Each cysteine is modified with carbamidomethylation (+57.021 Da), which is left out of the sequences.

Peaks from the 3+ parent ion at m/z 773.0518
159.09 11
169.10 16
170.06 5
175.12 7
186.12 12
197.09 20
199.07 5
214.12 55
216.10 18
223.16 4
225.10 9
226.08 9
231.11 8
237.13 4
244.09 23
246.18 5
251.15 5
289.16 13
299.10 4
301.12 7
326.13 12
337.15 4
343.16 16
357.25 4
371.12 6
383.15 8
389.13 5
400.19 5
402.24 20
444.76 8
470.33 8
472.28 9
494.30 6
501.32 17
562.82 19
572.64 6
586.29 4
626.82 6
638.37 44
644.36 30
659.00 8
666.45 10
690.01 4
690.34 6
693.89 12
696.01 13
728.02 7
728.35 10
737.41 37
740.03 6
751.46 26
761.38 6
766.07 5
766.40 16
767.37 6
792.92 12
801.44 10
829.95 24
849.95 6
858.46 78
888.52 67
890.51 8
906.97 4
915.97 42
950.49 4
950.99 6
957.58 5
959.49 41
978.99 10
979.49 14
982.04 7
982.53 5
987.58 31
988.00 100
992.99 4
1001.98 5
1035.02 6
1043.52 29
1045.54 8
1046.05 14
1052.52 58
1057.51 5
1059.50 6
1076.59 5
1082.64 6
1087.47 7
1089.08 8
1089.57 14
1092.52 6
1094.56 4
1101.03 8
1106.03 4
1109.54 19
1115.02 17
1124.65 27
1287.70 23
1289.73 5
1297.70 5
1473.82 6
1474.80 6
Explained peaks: y1 at 175.12, a2 at 186.12, b2-17 at 197.09, b2 at 214.12, QS internal at 216.10, HL-28 internal at 223.16, NE-18 internal at 226.08, HV internal at 237.13, NE internal at 244.09, HL internal at 251.15, y3 at 289.16, NEG internal at 301.12, b3-17 at 326.13, b3 at 343.16, b4-17 at 383.15, EGSD internal at 389.13, y4 at 402.24, y8^2 at 444.76, y9^2 at 494.30, y5 at 501.32, y10^2 at 562.82, y6 at 638.37, y11^2 at 644.36, y19^3 at 659.00, y12^2 at 693.89, y13^2 at 737.41, y21^3 at 740.03, y7 at 751.46, prec-17^3 at 767.37, y14-17^2 at 792.92, y14^2 at 801.44, y15^2 at 829.95, y16-17^2 at 849.95, y16^2 at 858.46, y8 at 888.52, y17-18^2 at 906.97, y17^2 at 915.97, y18-18^2 at 950.49, y18-18^2 iso1 at 950.99, y18^2 at 959.49, y19-18^2 at 978.99, y19-17^2 at 979.49, y9 at 987.58, y19^2 at 988.00, b20^2 at 1043.52, y20^2 at 1052.52, y21-17^2 at 1101.03, y21^2 at 1109.54, y10 at 1124.65, y11 at 1287.70, y13 at 1473.82
Best hit: VNEGSDGGQSVYHVHLHVLGGR
Estimated probability: 0.99
Alternatives: none in contention
Modifications: none
Formula: C99H153N33O32
Theoretical neutral mass: 2316.1359 Da
Precursor error: -1.0 ppm
Bond coverage: 21 of 21
From protein: Adenosine 5'-monophosphoramidase HINT1 (HINT1, P49773)
Position in protein: 98-119
Measured neutral mass: 2316.134 Da

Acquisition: Biological source: Homo sapiens. Fragmentation by HCD.